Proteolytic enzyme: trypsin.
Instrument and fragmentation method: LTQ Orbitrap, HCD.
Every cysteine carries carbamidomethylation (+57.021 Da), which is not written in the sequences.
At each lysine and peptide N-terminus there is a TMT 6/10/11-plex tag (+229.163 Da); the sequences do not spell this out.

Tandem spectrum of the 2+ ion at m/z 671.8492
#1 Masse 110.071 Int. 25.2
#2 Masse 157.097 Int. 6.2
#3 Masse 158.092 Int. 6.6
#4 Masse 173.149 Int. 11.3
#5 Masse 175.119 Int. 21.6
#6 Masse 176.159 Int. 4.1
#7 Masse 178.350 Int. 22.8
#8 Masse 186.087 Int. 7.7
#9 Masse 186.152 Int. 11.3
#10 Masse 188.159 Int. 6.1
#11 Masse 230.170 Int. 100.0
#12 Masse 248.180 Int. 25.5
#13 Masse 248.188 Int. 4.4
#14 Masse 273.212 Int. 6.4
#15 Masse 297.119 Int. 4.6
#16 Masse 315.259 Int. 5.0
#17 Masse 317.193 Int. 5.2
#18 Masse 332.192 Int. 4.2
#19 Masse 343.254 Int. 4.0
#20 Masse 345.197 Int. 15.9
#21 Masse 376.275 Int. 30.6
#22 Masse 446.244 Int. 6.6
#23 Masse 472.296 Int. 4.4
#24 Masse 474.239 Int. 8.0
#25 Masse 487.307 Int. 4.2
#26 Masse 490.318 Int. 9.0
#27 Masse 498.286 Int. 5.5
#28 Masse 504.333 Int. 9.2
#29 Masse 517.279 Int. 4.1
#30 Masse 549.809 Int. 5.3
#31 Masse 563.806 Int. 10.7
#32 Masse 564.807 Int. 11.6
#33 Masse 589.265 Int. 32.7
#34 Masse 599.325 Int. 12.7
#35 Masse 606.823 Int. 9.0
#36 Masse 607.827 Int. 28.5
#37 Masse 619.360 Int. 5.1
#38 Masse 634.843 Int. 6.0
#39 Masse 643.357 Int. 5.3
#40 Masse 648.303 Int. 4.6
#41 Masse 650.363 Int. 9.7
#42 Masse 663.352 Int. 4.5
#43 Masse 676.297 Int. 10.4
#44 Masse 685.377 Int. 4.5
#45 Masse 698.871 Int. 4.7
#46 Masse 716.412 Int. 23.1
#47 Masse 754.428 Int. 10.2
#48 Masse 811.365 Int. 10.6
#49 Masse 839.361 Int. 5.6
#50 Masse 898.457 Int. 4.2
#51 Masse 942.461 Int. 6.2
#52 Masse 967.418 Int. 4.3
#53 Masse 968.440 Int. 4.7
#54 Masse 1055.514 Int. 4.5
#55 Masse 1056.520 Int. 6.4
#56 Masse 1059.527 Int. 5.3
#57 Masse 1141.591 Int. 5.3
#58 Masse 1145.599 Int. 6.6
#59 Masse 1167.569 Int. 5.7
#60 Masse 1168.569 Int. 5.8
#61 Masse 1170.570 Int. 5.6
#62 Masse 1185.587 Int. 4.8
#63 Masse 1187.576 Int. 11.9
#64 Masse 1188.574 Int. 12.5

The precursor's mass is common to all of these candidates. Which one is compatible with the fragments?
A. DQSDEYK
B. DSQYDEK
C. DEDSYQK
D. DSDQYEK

Best fit: C
Matched b and y fragment ions: 3 for A, 3 for B, 9 for C and 3 for D.

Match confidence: 0.99
Marked peaks: 230.170 = cleaved tag; 345.197 = b1; 376.275 = y1; 446.244 = a2; 474.239 = b2; 487.307 = y2-NH3; 504.333 = y2; 589.265 = b3; 648.303 = a4; 676.297 = b4; 754.428 = y4; 811.365 = a5; 839.361 = b5; 967.418 = b6